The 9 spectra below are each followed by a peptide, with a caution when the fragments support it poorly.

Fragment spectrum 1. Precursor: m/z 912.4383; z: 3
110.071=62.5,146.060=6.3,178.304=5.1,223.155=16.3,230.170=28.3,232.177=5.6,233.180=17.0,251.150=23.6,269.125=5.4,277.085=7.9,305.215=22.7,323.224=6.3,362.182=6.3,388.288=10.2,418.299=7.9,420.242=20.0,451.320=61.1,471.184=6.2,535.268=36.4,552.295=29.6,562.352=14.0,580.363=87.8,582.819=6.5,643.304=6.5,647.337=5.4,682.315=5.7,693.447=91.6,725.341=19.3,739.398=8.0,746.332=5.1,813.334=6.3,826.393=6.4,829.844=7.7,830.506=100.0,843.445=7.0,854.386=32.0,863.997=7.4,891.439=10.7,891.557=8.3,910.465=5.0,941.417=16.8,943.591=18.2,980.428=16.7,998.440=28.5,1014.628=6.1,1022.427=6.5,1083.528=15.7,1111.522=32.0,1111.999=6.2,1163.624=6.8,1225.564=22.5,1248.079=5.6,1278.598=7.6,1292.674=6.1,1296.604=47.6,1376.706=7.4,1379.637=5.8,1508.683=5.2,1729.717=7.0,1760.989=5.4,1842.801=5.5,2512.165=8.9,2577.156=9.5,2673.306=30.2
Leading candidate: [+304.2071]-DDW[+3.9949]ESGLNAM[+15.9949]EC[+45.9877]ALHLEK[+304.2071]
Confidence in the match: low
Fragment matches:
830.506  y4
693.447  y3
580.363  y2
110.071  H immonium
451.320  y1
1296.604  b9
535.268  b2
854.386  b4
1111.522  b7
998.440  b6
251.150  int(LH)
305.215  intact tag
1225.564  b8
420.242  b1
725.341  b3
943.591  y5
941.417  b5
980.428  b6-H2O
223.155  int(LH-CO)
1083.528  a7
562.352  y2-H2O
277.085  int(M[+15.9949]E)
1278.598  b9-H2O
1163.624  y7
826.393  a4
471.184  int(C[+45.9877]ALH)
1292.674  y8
1014.628  y6
1379.637  b10-CH4SO
1508.683  b11-CH4SO

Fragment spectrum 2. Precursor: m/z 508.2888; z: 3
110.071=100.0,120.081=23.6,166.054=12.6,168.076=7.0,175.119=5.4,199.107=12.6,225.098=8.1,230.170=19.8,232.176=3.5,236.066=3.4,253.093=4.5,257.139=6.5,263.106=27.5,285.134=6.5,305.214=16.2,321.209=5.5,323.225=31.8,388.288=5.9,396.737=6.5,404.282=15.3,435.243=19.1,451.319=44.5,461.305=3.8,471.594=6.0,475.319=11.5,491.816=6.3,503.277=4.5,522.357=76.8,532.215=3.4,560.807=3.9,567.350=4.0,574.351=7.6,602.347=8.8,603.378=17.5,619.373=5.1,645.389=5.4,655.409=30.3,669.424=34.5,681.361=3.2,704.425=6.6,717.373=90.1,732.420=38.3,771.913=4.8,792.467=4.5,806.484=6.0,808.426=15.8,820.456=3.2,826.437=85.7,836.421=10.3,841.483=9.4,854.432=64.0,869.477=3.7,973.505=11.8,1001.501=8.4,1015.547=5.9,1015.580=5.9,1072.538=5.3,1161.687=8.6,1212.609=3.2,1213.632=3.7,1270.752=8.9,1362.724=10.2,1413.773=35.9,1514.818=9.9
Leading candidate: [+304.2071]-Q[-17.0265]SVDHFAK[+304.2071]
Confidence in the match: medium
Fragment matches:
110.071  H immonium
717.373  b4
826.437  a5
522.357  y2
854.432  b5
451.319  y1
669.424  y3
120.081  F immonium
305.214  intact tag
973.505  a6
836.421  b5-H2O
602.347  b3
1001.501  b6
225.098  int(DH-CO)
574.351  a3
285.134  int(HF)
257.139  int(HF-CO)
806.484  y4
1072.538  b7
253.093  int(DH)
503.277  b2

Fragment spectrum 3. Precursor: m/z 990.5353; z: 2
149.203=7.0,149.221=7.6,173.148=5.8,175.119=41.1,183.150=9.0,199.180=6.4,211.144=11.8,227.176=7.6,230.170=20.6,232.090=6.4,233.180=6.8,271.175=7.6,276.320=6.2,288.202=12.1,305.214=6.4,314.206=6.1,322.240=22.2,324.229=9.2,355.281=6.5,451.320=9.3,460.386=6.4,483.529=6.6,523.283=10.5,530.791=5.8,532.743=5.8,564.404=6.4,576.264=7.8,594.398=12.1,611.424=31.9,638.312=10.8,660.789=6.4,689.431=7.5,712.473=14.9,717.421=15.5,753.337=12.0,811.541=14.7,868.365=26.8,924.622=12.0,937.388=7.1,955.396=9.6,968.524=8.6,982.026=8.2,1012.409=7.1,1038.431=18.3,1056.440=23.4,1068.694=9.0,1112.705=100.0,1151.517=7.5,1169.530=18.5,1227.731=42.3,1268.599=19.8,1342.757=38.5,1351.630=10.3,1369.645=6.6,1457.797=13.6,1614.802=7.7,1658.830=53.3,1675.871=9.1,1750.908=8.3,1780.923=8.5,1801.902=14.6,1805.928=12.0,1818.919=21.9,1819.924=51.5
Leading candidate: [+304.2071]-W[+31.9898]DDDSTIVTPIILR
Confidence in the match: fairly high
Mods: a TMTpro tag on the N-terminus and dioxidation on W1; Protein: 1-phosphatidylinositol 4,5-bisphosphate phosphodiesterase beta-1 (Plcb1, Q9Z1B3)
Fragment matches:
1112.705  y10
1227.731  y11
175.119  y1
1342.757  y12
611.424  y5
868.365  b4
1056.440  b6
1268.599  b8
1169.530  b7
1038.431  b6-H2O
712.473  y6
811.541  y7
1457.797  y13
594.398  y5-NH3
288.202  y2
753.337  b3
924.622  y8
211.144  int(PI)
638.312  b2
523.283  b1
1351.630  b9-H2O
955.396  b5
324.229  int(PII)
183.150  int(PI-CO)
982.026  prec-NH3++
227.176  int(II)
271.175  y2-NH3
1151.517  b7-H2O
937.388  b5-H2O
1369.645  b9
305.214  intact tag
199.180  int(II-CO)
314.206  int(TIV)

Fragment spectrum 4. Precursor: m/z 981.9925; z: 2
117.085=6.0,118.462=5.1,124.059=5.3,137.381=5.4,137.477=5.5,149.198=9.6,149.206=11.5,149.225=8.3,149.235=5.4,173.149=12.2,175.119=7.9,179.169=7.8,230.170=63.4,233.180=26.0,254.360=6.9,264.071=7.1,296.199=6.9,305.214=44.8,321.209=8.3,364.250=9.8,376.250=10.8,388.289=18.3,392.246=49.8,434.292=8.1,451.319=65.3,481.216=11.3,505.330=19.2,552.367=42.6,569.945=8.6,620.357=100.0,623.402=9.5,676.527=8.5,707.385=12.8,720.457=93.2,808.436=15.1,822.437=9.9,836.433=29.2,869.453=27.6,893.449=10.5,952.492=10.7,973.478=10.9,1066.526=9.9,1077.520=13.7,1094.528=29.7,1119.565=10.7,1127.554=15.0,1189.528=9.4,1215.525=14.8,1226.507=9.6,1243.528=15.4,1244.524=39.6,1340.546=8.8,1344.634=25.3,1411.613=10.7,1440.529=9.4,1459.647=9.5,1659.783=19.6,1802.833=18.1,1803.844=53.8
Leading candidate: [+304.2071]-SLDSEGSNC[+45.9877]PATK[+304.2071]
Confidence in the match: fairly high
Protein: Agrin (Agrn, A2ASQ1)
Fragment matches:
620.357  b3
720.457  y4
451.319  y1
392.246  b1
305.214  intact tag
552.367  y2
1094.528  b8
836.433  b5
869.453  y5
505.330  b2
1243.528  b9
808.436  a5
1127.554  y8
1215.525  a9
707.385  b4
973.478  prec-NH3++
1411.613  b11
893.449  b6
1066.526  a8
364.250  a1
1226.507  b9-NH3
623.402  y3
434.292  y1-NH3

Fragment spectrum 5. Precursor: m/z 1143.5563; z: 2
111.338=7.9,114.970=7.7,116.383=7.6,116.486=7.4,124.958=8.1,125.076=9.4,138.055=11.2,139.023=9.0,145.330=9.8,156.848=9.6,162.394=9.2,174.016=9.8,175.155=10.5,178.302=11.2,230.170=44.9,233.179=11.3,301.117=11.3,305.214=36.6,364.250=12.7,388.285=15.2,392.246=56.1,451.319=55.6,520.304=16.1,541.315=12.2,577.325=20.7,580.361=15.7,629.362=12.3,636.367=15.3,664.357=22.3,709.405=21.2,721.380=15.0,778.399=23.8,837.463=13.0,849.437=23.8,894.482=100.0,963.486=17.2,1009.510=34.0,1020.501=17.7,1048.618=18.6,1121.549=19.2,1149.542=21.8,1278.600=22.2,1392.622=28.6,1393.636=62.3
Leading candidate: [+304.2071]-SAGGSGGAGGGEQN[+0.9840]GQEEK[+304.2071]
Confidence in the match: fairly high
Mods: a TMTpro tag on the N-terminus, deamidation on N14 and a TMTpro tag on K19; Protein: Mothers against decapentaplegic homolog 2 (Smad2, Q62432)
Fragment matches:
894.482  y5
392.246  b1
451.319  y1
305.214  intact tag
1009.510  y6
1392.622  b14
778.399  b7
849.437  b8
664.357  b5
1149.542  b12
709.405  y3
577.325  b4
1121.549  a12
1020.501  b11
963.486  b10
520.304  b3
580.361  y2
721.380  b6
837.463  y4
364.250  a1

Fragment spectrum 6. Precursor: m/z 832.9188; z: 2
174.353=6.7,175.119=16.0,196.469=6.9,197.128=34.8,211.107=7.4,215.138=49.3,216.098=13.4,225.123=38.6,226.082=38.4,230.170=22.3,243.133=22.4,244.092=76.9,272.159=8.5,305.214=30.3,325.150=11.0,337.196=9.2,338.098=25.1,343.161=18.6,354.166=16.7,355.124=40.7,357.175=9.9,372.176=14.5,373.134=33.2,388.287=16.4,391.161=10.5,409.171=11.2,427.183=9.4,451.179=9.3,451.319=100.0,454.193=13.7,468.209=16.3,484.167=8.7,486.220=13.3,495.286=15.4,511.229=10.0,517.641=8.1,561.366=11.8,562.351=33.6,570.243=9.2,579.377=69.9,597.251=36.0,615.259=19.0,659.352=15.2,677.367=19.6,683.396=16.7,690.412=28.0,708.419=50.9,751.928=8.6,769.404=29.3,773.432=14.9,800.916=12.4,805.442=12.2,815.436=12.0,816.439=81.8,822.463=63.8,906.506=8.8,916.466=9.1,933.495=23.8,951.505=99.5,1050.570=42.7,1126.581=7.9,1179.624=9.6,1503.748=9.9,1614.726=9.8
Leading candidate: ELENEVENEQK[+304.2071]
Confidence in the match: high
Mods: a TMTpro tag on K11
Fragment matches:
451.319  y1
951.505  y5
244.092  int(EN)
579.377  y2
822.463  y4
708.419  y3
215.138  a2
1050.570  y6
355.124  int(ENE-H2O)
225.123  b2-H2O
226.082  int(EN-H2O)
597.251  b5-H2O
562.351  y2-NH3
373.134  int(ENE)
305.214  intact tag
690.412  y3-H2O
933.495  y5-H2O
243.133  b2
615.259  b5
343.161  int(NEV)
354.166  b3-H2O
468.209  b4-H2O
372.176  b3
216.098  int(EN-CO)
486.220  b4
805.442  y4-NH3
561.366  y2-H2O
325.150  int(NEV-H2O)
357.175  int(LEN)
1179.624  y7

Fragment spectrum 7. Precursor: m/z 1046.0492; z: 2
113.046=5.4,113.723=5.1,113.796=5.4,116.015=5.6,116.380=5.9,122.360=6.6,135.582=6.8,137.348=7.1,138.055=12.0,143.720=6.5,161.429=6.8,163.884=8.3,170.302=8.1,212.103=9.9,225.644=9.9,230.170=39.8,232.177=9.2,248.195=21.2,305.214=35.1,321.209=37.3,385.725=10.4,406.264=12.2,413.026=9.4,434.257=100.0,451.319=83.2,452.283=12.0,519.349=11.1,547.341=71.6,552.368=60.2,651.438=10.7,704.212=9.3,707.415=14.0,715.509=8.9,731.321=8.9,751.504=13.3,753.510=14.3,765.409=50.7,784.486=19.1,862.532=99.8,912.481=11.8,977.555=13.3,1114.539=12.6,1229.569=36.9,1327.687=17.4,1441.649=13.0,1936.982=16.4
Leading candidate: [+304.2071]-ELW[+31.9898]FSDDPNVTK[+304.2071]
Confidence in the match: fairly high
Mods: a TMTpro tag on the N-terminus, dioxidation on W3 and a TMTpro tag on K12; Protein: Apoptosis-inducing factor 1, mitochondrial (Aifm1, Q9Z0X1)
Fragment matches:
434.257  b1
862.532  y5
451.319  y1
547.341  b2
552.368  y2
765.409  b3
1229.569  b7
305.214  intact tag
977.555  y6
1114.539  b6
406.264  a1
912.481  b4
519.349  a2
651.438  y3
212.103  int(PN)

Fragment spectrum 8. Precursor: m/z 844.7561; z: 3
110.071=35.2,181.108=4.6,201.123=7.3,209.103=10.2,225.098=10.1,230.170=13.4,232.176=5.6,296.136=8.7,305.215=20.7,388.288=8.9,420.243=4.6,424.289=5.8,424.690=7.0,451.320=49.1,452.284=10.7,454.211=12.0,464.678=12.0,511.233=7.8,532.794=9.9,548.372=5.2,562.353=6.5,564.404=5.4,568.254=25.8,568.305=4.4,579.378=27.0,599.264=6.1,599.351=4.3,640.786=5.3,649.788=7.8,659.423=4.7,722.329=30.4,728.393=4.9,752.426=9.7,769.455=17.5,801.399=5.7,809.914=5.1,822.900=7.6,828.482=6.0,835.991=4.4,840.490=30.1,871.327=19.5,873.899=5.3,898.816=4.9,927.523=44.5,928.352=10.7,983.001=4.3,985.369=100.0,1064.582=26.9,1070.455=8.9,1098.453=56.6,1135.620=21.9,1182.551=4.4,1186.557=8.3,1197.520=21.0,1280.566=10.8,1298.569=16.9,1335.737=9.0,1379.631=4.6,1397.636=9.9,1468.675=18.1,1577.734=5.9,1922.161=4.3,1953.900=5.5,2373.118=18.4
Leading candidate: [+304.2071]-C[+45.9877]GGPGC[+45.9877]GGLVTVAHSAW[+3.9949]QK[+304.2071]
Confidence in the match: low
Fragment matches:
985.369  b8
1098.453  b9
451.320  y1
927.523  y5
110.071  H immonium
722.329  b5
840.490  y4
579.378  y2
1064.582  y6
568.254  b3
1135.620  y7
1197.520  b10
305.215  intact tag
871.327  b6
1468.675  b13
769.455  y3
1298.569  b11
454.211  b1
1280.566  b11-H2O
928.352  b7
209.103  int(AH)
225.098  int(HS)
1397.636  b12
532.794  y6++
752.426  y3-NH3
1335.737  y9
1070.455  a9
296.136  int(AHS)
511.233  b2
201.123  int(VT)
562.353  y2-NH3
181.108  int(AH-CO)
1379.631  b12-H2O
983.001  y16++

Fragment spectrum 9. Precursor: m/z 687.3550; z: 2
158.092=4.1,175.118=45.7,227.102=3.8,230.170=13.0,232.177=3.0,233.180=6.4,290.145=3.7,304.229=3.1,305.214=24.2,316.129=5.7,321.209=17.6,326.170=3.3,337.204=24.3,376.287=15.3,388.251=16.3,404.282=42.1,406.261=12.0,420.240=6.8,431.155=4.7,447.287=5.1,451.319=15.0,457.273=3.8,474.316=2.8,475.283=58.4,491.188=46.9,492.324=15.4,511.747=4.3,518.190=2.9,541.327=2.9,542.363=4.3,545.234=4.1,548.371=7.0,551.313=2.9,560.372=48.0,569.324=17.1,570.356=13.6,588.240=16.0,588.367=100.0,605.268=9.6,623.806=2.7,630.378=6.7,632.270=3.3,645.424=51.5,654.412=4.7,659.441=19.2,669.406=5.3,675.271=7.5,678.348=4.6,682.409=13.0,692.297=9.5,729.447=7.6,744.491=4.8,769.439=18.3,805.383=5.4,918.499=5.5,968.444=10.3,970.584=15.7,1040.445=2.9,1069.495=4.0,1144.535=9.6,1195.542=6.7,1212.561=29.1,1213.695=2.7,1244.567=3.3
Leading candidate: [+304.2071]-TYISPW[+31.9898]DR
Confidence in the match: fairly high
Mods: a TMTpro tag on the N-terminus and dioxidation on W6; Protein: Myozenin-1 (Myoz1, Q9JK37)
Fragment matches:
491.188  y3-NH3
175.118  y1
305.214  intact tag
769.439  b4
569.324  b2
588.240  y4-NH3
682.409  b3
406.261  b1
968.444  y7
605.268  y4
692.297  y5
675.271  y5-NH3
805.383  y6
654.412  a3
431.155  int(PW[+31.9898]D)
678.348  prec-H2O++
158.092  y1-NH3
290.145  y2
541.327  a2
551.313  b2-H2O
518.190  int(SPW[+31.9898]D)

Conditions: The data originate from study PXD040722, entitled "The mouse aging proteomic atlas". Species: Mus musculus. Peptides were generated by digestion with trypsin. For these measurements the instrument was Orbitrap Fusion Lumos.